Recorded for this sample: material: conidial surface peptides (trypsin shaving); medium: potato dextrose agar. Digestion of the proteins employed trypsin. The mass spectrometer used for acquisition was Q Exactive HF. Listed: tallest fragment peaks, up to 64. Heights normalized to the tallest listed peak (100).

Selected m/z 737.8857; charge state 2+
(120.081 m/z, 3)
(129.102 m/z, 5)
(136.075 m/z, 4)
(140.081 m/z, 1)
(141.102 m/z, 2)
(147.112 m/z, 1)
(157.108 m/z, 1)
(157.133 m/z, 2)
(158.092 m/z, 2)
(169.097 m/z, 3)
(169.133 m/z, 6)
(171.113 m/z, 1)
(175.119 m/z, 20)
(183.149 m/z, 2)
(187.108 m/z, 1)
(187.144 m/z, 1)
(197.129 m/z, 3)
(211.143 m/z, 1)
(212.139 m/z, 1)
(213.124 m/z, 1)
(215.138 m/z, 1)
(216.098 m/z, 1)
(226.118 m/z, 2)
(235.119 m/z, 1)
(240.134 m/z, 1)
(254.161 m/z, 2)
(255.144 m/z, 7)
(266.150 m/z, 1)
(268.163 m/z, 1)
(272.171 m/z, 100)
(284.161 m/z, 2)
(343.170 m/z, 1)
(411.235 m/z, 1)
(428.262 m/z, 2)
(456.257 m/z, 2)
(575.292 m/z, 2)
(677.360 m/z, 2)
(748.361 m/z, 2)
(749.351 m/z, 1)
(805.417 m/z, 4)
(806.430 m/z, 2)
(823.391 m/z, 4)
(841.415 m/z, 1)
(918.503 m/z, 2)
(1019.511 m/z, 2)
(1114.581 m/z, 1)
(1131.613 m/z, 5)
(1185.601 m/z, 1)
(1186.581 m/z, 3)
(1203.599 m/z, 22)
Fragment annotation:
175.12 y1+
272.17 y2+
823.39 y7+
1019.51 y9+
343.17 b3+
456.26 b4+
1203.60 b11+
157.11 y1-H2O+
158.09 y1-NH3+
254.16 y2-H2O+
255.14 y2-NH3+
1114.58 y10-H2O+
1186.58 b11-NH3+
428.26 a4+
169.10 int VS-H2O
169.13 int PV-CO
183.15 int IP-CO
187.11 int VS
197.13 int PV
211.14 int IP
266.15 int PVS-H2O
284.16 int PVS
136.08 Y immonium
Interpretation: RDAIPVSVSYDPR, probability 85%
Modified residues: none; Molecular formula: C64H103N19O21; Calculated mass: 1473.7576 Da; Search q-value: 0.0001; Source protein: Allergen Asp f 15 (AFUA_2G12630, O60022); Location: 28-40; Neutral mass: 1473.757 Da; Peptide ends: one end was not made by the enzyme; Residues whose order the peaks leave open: R1-A3, P5-V6, S7-D11